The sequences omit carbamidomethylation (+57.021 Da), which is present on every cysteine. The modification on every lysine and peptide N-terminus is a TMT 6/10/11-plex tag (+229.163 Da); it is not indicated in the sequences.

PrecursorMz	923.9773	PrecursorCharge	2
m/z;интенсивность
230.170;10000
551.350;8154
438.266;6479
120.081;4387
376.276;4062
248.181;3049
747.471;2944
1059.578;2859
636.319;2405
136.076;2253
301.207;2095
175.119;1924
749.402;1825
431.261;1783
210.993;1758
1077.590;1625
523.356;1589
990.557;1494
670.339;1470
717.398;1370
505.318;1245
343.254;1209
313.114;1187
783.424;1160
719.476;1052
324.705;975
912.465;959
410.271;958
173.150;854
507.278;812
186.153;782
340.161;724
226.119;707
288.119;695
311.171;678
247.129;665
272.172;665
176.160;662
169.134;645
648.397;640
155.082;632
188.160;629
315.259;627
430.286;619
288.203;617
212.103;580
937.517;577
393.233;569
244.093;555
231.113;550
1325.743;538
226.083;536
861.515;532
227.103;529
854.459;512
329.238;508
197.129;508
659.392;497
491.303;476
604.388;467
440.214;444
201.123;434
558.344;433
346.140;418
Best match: AHLPVNESFGFTADL
Conf.: very strong
Mods: only the fixed ones; Precursor error: -3.4 ppm; Intensity explained: 51%; Cleavages seen: 9 of 14; Observed mass: 1845.940 Da; Cleavage: one end was not made by the enzyme; Order taken from the database: F9-A13, D14-L15
Identified fragments: 247.129 = y2; 301.207 = b1; 438.266 = b2; 551.350 = b3; 648.397 = b4; 747.471 = b5; 861.515 = b6; 990.557 = b7; 1077.590 = b8; 1059.578 = b8-H2O; 410.271 = a2; 523.356 = a3; 719.476 = a5; 288.119 = TAD internal; 311.171 = PVN internal; 440.214 = PVNE internal; 120.081 = imm F; 230.170 = tag ion

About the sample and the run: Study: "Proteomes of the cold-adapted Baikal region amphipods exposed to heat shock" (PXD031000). Recorded for this sample: organism: Eulimnogammarus cyaneus; material: whole body; mixed conditions: heat shock (24.6 °C, 24 h), control 6 °C before and after exposition, pooled reference. Digestion of the proteins employed trypsin. Which instrument? Q Exactive. Charge deconvolution was applied to those fragments whose charge was readable.